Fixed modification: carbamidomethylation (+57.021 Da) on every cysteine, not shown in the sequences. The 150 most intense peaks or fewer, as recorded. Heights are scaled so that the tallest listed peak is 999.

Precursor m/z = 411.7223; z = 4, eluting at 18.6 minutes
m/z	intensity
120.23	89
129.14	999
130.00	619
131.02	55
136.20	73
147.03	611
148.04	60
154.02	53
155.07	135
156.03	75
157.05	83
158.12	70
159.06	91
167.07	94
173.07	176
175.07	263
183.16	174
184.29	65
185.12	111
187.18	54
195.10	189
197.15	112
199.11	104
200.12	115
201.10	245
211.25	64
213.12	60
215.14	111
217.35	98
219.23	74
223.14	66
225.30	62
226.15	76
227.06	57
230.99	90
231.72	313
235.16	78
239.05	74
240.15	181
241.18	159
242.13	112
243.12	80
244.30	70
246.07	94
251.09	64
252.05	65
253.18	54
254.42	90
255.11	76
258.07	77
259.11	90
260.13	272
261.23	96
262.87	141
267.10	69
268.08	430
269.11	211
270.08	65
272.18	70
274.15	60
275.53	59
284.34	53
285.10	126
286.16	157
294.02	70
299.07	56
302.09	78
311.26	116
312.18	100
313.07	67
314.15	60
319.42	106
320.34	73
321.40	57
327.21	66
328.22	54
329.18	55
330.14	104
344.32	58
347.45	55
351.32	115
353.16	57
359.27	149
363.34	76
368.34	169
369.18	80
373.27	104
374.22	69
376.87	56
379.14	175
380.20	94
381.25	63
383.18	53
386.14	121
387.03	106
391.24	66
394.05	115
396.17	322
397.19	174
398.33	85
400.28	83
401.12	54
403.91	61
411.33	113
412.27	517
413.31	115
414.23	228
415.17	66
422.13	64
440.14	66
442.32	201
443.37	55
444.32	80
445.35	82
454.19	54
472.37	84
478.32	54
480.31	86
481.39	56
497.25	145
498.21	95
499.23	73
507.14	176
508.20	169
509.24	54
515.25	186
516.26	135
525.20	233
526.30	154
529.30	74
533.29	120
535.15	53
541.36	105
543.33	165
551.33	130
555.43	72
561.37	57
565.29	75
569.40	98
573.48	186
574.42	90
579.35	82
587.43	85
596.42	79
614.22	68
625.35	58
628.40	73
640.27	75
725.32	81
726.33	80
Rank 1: ERQEAEEAKEALLK, 99%
Modified residues: none; Molecular formula: C69H118N20O26; Theoretical neutral mass: 1642.8526 Da; Precursor mass error: +4.5 ppm; Matched intensity: 22%; Taxon: Sus scrofa; Order taken from the database: E1-R2, E6-A8
Peak annotations:
129.14 y1-H2O
147.03 y1
260.13 y2
268.08 b2-H2O
286.16 b2
373.27 y3
396.17 b3-H2O
414.23 b3
415.17 b3+i
444.32 y4
472.37 b8²⁺
543.33 b4
551.33 y10²⁺
573.48 y5
574.42 y5+i
614.22 b5

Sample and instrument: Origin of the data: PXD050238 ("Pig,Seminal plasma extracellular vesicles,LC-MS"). Sample source (organism): Sus scrofa domesticus. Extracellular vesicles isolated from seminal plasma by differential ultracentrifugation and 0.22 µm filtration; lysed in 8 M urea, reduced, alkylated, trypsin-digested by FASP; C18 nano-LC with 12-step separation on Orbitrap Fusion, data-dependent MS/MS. The sample: strain: Yorkshire; material: seminal plasma extracellular vesicles; extract: ultracentrifugation-isolated vesicles, urea lysis, FASP trypsin digest. Digestion was done with trypsin. Instrument = Orbitrap Fusion; fragmentation = HCD. Expect fragment mass errors of up to 0.5 m/z.